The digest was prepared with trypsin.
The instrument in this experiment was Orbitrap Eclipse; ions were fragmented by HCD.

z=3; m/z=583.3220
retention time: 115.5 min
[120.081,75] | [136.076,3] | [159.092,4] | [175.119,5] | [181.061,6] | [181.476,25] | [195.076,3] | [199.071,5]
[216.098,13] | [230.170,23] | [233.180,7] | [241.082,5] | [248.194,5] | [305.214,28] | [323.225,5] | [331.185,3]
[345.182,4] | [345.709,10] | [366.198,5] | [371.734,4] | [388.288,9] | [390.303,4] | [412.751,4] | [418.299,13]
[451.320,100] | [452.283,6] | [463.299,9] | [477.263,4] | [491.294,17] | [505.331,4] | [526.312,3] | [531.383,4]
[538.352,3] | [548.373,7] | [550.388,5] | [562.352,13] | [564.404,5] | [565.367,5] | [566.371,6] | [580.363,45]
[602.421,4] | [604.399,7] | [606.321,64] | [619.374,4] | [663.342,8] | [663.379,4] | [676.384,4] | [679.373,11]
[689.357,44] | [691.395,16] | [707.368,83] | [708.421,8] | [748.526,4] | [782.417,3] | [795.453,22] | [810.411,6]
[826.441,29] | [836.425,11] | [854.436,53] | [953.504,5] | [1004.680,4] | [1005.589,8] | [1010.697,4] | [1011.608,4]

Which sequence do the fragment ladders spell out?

The precursor is at m/z 583.3220, its charge is 3+, and its neutral mass is 1746.944 Da.

y series, read from the C-terminus, beginning at water plus a proton (19.018):
y1 451.320: +432.302 = K(+304.21)
y2 580.363: +129.043 = E
y3 708.421: +128.058 = Q
y4 795.453: +87.032 = S
Step from the final y ion to the whole peptide (MH+): 952.50 = a gap of unknown composition

b ladder as read from the N-terminus, with a proton (1.007) as the base:
b1 491.294: +490.287 = W with the terminal +304.21
b2 606.321: +115.027 = D
b3 707.368: +101.047 = T
b4 854.436: +147.068 = F
b5 953.504: +99.068 = V

Matched to (+304.21)-WDTFVSQEK(+304.21), 1746.944 Da calc.

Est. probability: 99%
Peak assignments: [(120.081, "Imm-F"), (159.092, "Imm-W"), (216.098, "int SQ"), (305.214, "cleaved tag"), (345.709, "y3-H2O++"), (451.320, "y1"), (463.299, "a1"), (491.294, "b1"), (562.352, "y2-H2O"), (580.363, "y2"), (606.321, "b2"), (679.373, "a3"), (689.357, "b3-H2O"), (691.395, "y3-NH3"), (707.368, "b3"), (708.421, "y3"), (795.453, "y4"), (826.441, "a4"), (836.425, "b4-H2O"), (854.436, "b4"), (953.504, "b5")]